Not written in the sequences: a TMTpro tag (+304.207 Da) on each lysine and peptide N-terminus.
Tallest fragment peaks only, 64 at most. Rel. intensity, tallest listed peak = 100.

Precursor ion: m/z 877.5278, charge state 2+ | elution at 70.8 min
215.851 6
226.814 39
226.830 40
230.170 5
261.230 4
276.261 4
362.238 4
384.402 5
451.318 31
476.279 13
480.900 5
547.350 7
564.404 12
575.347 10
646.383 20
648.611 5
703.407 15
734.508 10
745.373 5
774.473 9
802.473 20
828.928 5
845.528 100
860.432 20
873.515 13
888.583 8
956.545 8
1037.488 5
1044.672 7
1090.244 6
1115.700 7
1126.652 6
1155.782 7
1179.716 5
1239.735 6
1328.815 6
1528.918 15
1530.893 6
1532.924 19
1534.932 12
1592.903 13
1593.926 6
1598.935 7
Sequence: GNVAGVAM(+15.99)GLIK
Chance of being right: 0.99
Theoretical neutral mass: 1753.0417 Da | Mass error: -0.4 ppm | Matched intensity: 56% | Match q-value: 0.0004 | Protein: Polyribonucleotide nucleotidyltransferase (pnp, Q6MMS2) | Species: Bdellovibrio bacteriovorus | Order not fixed by the main ion series: G9-L10
Identified fragments: [(362.24, "b1"), (451.32, "y1"), (476.28, "b2"), (547.35, "a3"), (564.40, "y2"), (575.35, "b3"), (646.38, "b4"), (703.41, "b5"), (734.51, "y4"), (774.47, "a6"), (802.47, "b6"), (845.53, "precursor-CH4SO++"), (873.52, "b7"), (888.58, "y6-CH4SO"), (956.55, "b8-CH4SO"), (1044.67, "y8-CH4SO"), (1126.65, "b10-CH4SO"), (1179.72, "y9"), (1239.74, "b11-CH4SO"), (1328.82, "y11-CH4SO")]

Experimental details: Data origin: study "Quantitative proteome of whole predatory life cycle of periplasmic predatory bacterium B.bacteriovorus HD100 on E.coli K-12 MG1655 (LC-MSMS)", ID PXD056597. Biological source: Bdellovibrio bacteriovorus HD100. The sample: strain: HD100 and K-12 MG1655; material: cell pellet; genotype: wild type; medium: Ca/HEPES buffer. The protease used was trypsin. Tandem mass spectra were obtained on Orbitrap Fusion Lumos.